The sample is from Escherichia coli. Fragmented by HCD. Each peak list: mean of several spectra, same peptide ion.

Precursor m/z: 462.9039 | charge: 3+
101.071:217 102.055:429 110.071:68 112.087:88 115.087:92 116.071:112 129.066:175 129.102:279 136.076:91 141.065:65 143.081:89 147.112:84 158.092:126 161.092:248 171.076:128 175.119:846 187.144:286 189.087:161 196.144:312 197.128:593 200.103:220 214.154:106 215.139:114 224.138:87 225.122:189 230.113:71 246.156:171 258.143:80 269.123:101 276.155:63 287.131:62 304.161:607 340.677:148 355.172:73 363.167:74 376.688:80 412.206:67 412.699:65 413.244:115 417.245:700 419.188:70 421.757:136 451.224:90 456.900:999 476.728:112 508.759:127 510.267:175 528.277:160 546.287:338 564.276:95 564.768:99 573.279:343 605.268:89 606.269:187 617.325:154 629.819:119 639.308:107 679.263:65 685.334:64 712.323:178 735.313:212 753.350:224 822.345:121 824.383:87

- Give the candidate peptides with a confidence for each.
    QLERENAELER, 0.99

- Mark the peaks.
  101.071 a1; 102.055 E immonium; 112.087 R-NH3 immonium; 158.092 y1-NH3; 175.119 y1; 214.154 a2; 224.138 b2-H2O; 225.122 b2-NH3; 287.131 y2-NH3; 304.161 y2; 376.688 b6-H2O++; 412.206 b7-H2O++; 412.699 b7-NH3++; 417.245 y3; 456.900 prec-H2O+++; 476.728 b8-H2O++; 508.759 y8++; 510.267 b4-NH3; 528.277 y4-H2O; 546.287 y4; 564.276 y9-H2O++; 564.768 y9-NH3++; 573.279 y9++; 617.325 y5; 629.819 y10++; 639.308 b5-NH3; 753.350 b6-NH3; 824.383 b7-NH3